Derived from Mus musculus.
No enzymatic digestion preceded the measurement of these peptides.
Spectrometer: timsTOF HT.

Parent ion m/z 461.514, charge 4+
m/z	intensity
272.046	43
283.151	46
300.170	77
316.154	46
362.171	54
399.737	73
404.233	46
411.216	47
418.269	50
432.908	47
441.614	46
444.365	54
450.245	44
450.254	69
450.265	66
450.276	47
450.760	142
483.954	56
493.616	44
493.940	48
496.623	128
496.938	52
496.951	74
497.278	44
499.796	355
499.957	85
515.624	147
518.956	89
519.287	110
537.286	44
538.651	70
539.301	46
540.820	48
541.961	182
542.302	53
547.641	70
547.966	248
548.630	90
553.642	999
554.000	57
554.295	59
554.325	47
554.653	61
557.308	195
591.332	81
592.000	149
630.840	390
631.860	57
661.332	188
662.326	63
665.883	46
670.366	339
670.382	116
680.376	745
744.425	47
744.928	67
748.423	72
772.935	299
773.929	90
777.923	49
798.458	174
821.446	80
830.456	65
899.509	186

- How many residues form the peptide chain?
  A total of 16 residues.

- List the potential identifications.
  AINGKVFDVTKGRKFY (99%)

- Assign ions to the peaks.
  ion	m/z
y5	670.366
y6	798.458
y6^2	399.737
y7	899.509
y7^2	450.254
y8^2	499.796
y9^2	557.308
y10^2	630.840
y11^2	680.376
y12^2	744.425
y12^3	496.623
y13^2	772.935
y13^3	515.624
y14^3	553.642
y15^3	591.332
b15^3	554.653
y14-NH3^2	821.446
internal VFD	362.171
y12^2 isotope	744.928

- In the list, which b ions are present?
  b15.